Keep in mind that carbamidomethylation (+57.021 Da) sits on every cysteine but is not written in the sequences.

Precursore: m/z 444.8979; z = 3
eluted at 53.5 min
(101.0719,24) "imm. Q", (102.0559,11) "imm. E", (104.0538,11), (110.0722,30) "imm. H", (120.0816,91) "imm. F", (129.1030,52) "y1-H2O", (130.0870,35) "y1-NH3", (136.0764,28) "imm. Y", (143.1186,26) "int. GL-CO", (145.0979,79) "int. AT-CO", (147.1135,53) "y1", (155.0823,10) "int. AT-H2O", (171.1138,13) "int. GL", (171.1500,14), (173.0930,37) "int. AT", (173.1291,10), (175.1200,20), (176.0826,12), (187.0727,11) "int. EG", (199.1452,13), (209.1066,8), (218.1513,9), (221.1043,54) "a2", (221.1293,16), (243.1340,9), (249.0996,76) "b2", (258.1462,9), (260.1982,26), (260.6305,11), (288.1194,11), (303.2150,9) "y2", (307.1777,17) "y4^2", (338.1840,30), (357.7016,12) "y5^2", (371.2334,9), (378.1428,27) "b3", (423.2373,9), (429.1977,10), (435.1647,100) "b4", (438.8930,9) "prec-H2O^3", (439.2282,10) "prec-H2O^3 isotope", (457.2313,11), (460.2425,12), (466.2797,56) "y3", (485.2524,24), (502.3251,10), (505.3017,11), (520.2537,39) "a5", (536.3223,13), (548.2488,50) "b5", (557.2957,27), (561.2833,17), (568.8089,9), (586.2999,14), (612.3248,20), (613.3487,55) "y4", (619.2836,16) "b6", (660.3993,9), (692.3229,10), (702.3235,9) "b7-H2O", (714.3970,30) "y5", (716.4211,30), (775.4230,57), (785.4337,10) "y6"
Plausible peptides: {"[Gln->pyro-Glu]-QHEGLATFYRK": "99%"}
Formula: C61H89N17O17; Matched intensity: 68%; Bonds covered: 9 of 10; Organism: Homo sapiens; Order not shown by the fragments: Q1-H2

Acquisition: The specimen is from Homo sapiens. Sample details: method: Q Exactive, LC-MS/MS. The proteins had been digested by trypsin. Fragmentation method: HCD.